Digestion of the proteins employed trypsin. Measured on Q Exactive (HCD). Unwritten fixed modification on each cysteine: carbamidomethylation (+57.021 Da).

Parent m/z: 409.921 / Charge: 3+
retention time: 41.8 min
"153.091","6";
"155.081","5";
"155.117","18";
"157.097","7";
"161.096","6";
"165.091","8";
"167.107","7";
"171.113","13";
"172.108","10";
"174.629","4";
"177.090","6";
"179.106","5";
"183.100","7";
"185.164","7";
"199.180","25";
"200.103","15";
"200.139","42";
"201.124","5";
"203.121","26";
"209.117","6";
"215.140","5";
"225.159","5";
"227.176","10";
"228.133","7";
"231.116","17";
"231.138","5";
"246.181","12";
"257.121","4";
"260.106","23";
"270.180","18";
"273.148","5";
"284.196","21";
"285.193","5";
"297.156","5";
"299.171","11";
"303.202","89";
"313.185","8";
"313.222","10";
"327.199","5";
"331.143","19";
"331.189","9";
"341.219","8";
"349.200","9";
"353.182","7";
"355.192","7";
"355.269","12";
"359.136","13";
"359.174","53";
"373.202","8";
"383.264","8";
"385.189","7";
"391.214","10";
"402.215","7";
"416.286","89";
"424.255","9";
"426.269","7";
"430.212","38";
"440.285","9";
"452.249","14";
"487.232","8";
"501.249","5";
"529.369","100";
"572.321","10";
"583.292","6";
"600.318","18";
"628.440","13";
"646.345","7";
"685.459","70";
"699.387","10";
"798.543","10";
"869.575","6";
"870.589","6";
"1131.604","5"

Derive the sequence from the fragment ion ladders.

Precursor at m/z 409.921 and 3+, hence neutral mass 1226.741 Da.

y fragments, read from the C-terminus, starting with one water and one proton (19.018):
y2 246.181: +227.163 = tentatively K + V, order unknown
y3 303.202: +57.021 = G
y4 416.286: +113.084 = L/I
y5 529.369: +113.083 = L/I
y6 628.440: +99.071 = V
y7 685.459: +57.019 = G
y8 798.543: +113.084 = L/I
y9 869.575: +71.032 = A
Difference between MH+ and the last y ion: 358.17 = an open gap

The b ladder begins at 1.007 (a proton) and is read from the N-terminus:
b2 231.116: +230.109 = tentatively E + T, or M + V, order unknown
b3 359.174: +128.058 = Q
b4 430.212: +71.038 = A
b6 600.318: +170.106 = tentatively A + V, or G + L/I, order unknown
b7 699.387: +99.069 = V

Putting the steps together: {230.109}QALGVLLG{227.163}. This is not a full sequence. L stands for leucine or isoleucine, which have the same mass.

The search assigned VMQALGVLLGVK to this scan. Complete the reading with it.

Gap 230.109 -> VM (230.109)
Gap 227.163 -> VK (227.163)
The whole peptide comes to 1226.742 Da, against 1226.741 measured.

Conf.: almost certain, 99%
Fragment ions: 529.369 = y5+, 416.286 = y4+, 303.202 = y3+, 685.459 = y7+, 359.174 = b3+, 430.212 = b4+, 203.121 = a2+, 199.180 = internal LL-CO, 260.106 = internal MQ, 284.196 = internal LLG, 331.143 = internal MQA, 270.180 = internal LGV, 600.318 = b6+, 231.116 = b2+, 200.103 = internal QA, 628.440 = y6+, 171.113 = internal LG, 246.181 = y2+, 572.321 = a6+, 699.387 = b7+, 172.108 = internal QA-CO, 227.176 = internal LL, 798.543 = y8+, 383.264 = internal LGVL, 341.219 = internal ALGV, 313.185 = internal QAL, 157.097 = internal GV, 402.215 = a4+, 869.575 = y9+, 583.292 = b6-NH3+, 285.193 = y3-H2O+